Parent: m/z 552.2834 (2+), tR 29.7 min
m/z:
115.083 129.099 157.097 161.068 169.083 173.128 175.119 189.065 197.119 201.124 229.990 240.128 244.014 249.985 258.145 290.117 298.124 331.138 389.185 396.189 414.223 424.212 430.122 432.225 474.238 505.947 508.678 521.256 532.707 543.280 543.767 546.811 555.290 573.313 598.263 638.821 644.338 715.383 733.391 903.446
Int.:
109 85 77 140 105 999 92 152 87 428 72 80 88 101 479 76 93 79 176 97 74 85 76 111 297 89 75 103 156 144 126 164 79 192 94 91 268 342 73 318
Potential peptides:
1. TVGMAAVANNR	99%
Chemical formula: C44H78N16O15S
Monoisotopic mass: 1102.5553 Da
Backbone bonds with an ion: 7 of 10
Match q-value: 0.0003
Protein: Translation initiation factor 6 (eif6, I3R0W0)
Protein's organism: Haloferax mediterranei
Measured neutral mass: 1102.552 Da
Labelled peaks:
mz,ion
157.097,internal VG
173.128,a2
175.119,y1
201.124,b2
258.145,b3
389.185,b4
474.238,y4
543.280,precursor-18^2+
543.767,precursor-17^2+
573.313,y5
644.338,y6
715.383,y7
903.446,y9

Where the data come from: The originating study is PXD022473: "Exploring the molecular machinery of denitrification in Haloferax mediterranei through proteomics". Derived from Haloferax mediterranei ATCC 33500. Recorded for this sample: strain: R-4 (ATCC 33500); material: membrane fraction (detergent micelles); genotype: wild type; treatment: anaerobic with 50 mM nitrate (denitrifying); time: 6 days anaerobic incubation; medium: 20% salt water with 0.5% yeast extract; extract: Triton X-100 solubilised membrane proteins; method: reversed-phase peptide LC, positive ESI QTOF, Auto MS/MS. Digestion: trypsin. Ions fragmented via CID.